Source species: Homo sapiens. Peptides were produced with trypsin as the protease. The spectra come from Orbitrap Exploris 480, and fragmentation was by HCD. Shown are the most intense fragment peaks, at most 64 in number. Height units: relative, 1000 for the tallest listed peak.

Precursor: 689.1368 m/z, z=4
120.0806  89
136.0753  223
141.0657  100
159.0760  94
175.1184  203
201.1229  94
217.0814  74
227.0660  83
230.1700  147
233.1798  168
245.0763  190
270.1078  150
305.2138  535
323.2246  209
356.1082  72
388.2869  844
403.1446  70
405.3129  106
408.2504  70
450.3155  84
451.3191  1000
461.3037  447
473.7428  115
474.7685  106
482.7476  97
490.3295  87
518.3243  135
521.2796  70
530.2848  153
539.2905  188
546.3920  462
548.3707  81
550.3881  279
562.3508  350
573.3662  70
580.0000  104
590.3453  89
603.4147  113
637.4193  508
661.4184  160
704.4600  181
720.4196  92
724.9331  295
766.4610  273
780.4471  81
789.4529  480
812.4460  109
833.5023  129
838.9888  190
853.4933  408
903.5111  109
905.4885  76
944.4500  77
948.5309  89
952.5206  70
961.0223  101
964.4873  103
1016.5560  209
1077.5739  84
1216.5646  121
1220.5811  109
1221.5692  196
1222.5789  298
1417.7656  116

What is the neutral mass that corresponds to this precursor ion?
It comes to 2752.518 Da, via (m/z − 1.00728) × 4.

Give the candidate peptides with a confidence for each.
LK[TMTpro]GTEDEVEK[TMTpro]YSESVK[TMTpro] (prob. 0.99)

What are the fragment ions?
- y1, 451.3191
- intact tag, 305.2138
- y3, 637.4193
- y8^2, 789.4529
- b2, 546.3920
- y5, 853.4933
- int(EK[TMTpro]), 562.3508
- y7^2, 724.9331
- y2, 550.3881
- y4, 766.4610
- Imm-Y, 136.0753
- y6, 1016.5560
- int(ED), 245.0763
- y9^2, 838.9888
- b7^2, 539.2905
- b4, 704.4600
- int(VEK[TMTpro]), 661.4184
- b7-H2O^2, 530.2848
- b5, 833.5023
- b3, 603.4147
- y10^2, 903.5111
- int(EK[TMTpro]YS), 812.4460
- b6^2, 474.7685
- b10^3, 580.0000
- y11^2, 961.0223
- int(GT-H2O), 141.0657
- int(GT), 159.0760
- int(K[TMTpro]GTE), 720.4196
- b6, 948.5309
- int(K[TMTpro]G), 490.3295
- b7, 1077.5739
- int(ED-H2O), 227.0660
- y8-H2O^2, 780.4471
- int(SE), 217.0814
- b5-H2O^2, 408.2504
- int(GTED), 403.1446

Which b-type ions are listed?
b2, b3, b4, b5, b6, b7 and b10.

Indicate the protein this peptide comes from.
Tropomyosin beta chain (TPM2, P07951), residues 50 to 65.

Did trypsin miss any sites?
2 found, after K2 and K10.